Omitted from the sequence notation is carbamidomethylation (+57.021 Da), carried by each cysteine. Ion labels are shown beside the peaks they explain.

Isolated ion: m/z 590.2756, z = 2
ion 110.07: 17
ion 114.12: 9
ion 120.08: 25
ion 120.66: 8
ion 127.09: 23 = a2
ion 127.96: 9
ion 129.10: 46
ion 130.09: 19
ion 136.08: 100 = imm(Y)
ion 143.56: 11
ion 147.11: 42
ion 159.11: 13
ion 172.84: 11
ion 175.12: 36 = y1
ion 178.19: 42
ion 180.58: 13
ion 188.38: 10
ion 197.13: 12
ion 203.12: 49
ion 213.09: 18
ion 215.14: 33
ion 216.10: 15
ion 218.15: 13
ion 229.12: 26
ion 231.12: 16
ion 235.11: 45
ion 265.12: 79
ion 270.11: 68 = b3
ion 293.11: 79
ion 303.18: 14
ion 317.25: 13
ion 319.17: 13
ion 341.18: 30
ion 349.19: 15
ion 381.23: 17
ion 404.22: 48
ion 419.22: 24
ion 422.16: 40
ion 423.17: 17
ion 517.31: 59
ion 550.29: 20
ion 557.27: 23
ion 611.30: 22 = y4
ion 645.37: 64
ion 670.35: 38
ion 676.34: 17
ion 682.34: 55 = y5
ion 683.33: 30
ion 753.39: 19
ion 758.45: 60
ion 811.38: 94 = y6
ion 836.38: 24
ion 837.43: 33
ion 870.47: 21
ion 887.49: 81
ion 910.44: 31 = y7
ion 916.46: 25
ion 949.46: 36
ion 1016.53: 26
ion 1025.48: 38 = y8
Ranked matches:
1) GPDVEAYCLR | near certain, 99%
Modified residues: only the fixed ones
Chemical formula: C50H78N14O17S
Monoisotopic mass: 1178.5390 Da
Precursor mass error: -2.0 ppm
Explained intensity: 24%
Backbone bonds with an ion: 6 of 9
From protein: Transmembrane protein 9B (TMEM9B, Q9NQ34)
Organism: Homo sapiens

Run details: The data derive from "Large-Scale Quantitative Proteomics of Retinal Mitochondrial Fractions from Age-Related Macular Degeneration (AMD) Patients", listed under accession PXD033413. The sample comes from Homo sapiens. Sample details: material: retinal pigment epithelium, organelle-enriched fraction; clinical group: no AMD (Minnesota Grading System stage 1). The digesting enzyme was trypsin. The spectra were recorded on Orbitrap Fusion Lumos.